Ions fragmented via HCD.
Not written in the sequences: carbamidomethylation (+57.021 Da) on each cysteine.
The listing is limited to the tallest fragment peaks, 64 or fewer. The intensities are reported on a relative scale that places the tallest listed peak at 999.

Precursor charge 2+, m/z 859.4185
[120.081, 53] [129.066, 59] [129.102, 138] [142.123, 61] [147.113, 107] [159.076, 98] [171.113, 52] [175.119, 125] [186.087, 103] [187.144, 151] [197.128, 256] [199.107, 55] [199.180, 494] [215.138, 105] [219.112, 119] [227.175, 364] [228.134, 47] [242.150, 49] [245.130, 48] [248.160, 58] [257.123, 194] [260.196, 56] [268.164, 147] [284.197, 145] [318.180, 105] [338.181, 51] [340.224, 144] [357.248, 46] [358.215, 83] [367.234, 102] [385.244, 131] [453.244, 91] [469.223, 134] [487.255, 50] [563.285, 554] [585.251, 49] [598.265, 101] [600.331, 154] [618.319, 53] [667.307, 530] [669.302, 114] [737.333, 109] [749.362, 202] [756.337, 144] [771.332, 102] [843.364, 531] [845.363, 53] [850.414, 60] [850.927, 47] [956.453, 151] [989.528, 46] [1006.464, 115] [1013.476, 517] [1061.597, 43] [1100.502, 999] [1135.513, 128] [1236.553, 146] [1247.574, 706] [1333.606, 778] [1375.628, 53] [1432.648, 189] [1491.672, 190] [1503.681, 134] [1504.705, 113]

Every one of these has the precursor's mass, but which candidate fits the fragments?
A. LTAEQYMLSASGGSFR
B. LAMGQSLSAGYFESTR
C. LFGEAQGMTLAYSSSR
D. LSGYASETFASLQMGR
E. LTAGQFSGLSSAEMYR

Option: E; peptide: LTAGQFSGLSSAEMYR. Count of matched b and y ions: 4 for A, 1 for B, 2 for C, 2 for D and 16 for E.

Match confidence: secure
Annotation:
| m/z | ion |
|---|---|
| 120.08 | F immonium |
| 129.07 | int. AG |
| 159.08 | int. SA |
| 171.11 | int. GL |
| 175.12 | y1 |
| 186.09 | int. GQ |
| 187.14 | a2 |
| 197.13 | b2-H2O |
| 215.14 | b2 |
| 257.12 | int. AGQ |
| 268.16 | b3-H2O |
| 338.18 | y2 |
| 453.24 | b5-H2O |
| 469.22 | y3 |
| 598.27 | y4 |
| 618.32 | b6 |
| 669.30 | y5 |
| 756.34 | y6 |
| 843.36 | y7 |
| 850.41 | p-H2O^2 |
| 956.45 | y8 |
| 1013.48 | y9 |
| 1100.50 | y10 |
| 1247.57 | y11 |
| 1375.63 | y12 |
| 1432.65 | y13 |
| 1503.68 | y14 |